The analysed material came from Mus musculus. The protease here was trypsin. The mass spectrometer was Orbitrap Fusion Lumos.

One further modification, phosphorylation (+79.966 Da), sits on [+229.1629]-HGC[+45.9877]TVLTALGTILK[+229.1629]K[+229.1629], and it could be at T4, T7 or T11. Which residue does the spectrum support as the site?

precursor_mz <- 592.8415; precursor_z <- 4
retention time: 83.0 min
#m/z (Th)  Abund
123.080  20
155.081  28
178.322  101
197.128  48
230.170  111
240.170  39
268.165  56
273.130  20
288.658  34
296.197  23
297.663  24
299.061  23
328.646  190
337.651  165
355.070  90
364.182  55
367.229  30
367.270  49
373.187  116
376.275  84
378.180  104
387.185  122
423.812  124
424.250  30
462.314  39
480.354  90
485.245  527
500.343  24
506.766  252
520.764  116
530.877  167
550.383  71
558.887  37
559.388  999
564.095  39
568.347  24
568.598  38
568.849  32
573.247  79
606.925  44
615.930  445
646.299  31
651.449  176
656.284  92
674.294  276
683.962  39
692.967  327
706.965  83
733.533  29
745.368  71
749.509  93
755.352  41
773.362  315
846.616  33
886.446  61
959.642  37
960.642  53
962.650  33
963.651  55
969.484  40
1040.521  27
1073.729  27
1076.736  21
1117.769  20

Putting the modification on T7 matches b4^2+ at 337.651, b4 at 674.294 and b5 at 773.362; putting it on T4 does not. y6^2+ at 559.388, y7^2+ at 615.930 and y8^2+ at 651.449 will fit T7 but will not fit T11. The modified site is T7, giving [+229.1629]-HGC[+45.9877]TVLT[+79.9663]ALGTILK[+229.1629]K[+229.1629].

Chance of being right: 0.99
Peak identities: 376.28 y1 | 733.53 y2 | 367.27 y2^2+ | 846.62 y3 | 423.81 y3^2+ | 480.35 y4^2+ | 530.88 y5^2+ | 1117.77 y6 | 559.39 y6^2+ | 615.93 y7^2+ | 651.45 y8^2+ | 367.23 b1 | 424.25 b2 | 573.25 b3 | 674.29 b4 | 337.65 b4^2+ | 773.36 b5 | 387.19 b5^2+ | 886.45 b6 | 550.38 y6-H2O^2+ | 606.93 y7-H2O^2+ | 692.97 y9-H3PO4^2+ | 749.51 y10-H3PO4^2+ | 656.28 b4-H2O | 328.65 b4-H2O^2+ | 755.35 b5-H2O | 378.18 b5-H2O^2+ | 969.48 b7-H3PO4 | 485.25 b7-H3PO4^2+ | 1040.52 b8-H3PO4 | 520.76 b8-H3PO4^2+ | 646.30 a4 | 745.37 a5 | 568.35 precursor-H3PO4^4+ | 230.17 tag ion | 568.60 precursor-H3PO4^4+ 13C | 568.85 precursor-H3PO4^4+ 13C2